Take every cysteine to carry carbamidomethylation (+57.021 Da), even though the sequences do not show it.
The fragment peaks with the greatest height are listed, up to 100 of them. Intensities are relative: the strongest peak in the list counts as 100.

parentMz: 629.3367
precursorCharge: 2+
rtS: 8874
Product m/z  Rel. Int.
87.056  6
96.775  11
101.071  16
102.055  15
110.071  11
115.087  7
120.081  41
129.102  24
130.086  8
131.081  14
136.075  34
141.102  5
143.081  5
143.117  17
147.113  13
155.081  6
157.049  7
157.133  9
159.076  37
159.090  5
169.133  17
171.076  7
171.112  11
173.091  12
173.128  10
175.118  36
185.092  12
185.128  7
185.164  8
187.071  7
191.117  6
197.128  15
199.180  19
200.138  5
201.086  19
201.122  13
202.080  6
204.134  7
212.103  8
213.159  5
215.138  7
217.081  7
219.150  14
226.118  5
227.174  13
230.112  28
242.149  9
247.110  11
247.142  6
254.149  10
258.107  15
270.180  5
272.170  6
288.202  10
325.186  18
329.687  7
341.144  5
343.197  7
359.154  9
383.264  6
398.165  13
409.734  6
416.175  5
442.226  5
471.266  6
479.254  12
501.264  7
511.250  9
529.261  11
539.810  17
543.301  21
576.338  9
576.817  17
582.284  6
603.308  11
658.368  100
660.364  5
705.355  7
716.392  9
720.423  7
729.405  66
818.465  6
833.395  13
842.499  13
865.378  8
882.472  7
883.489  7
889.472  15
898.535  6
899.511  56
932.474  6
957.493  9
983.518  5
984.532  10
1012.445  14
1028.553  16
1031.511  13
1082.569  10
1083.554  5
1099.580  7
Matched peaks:
175.118: y1 +R
658.368: y6
329.687: y6(2+)
729.405: y7 +A
899.511: y9 +GL
1028.553: y10 +E
1099.580: y11 +A
159.076: b2 +SA
230.112: b3 +A
359.154: b4 +E
416.175: b5 +G
529.261: b6 +L
1083.554: b12
1082.569: y11-17
576.817: y12-18(2+)
212.103: b3-18
341.144: b4-18
398.165: b5-18
511.250: b6-18
582.284: b7-18
131.081: a2
501.264: a6
242.149: internal-GLA
258.107: internal-AEG
102.055: immonium E
Likeliest peptide: SAAEGLAPALMAR (confidence 0.99)
Chemical formula: C53H92N16O17S
Theoretical neutral mass: 1256.6547 Da
Backbone bonds with an ion: 7 of 12
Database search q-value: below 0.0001
Precursor neutral mass: 1256.659 Da

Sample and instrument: Sample conditions: organism: Synechococcus; treatment: cyanophage infection. The proteins had been digested by trypsin. Precursors were fragmented using HCD; instrument: Q Exactive.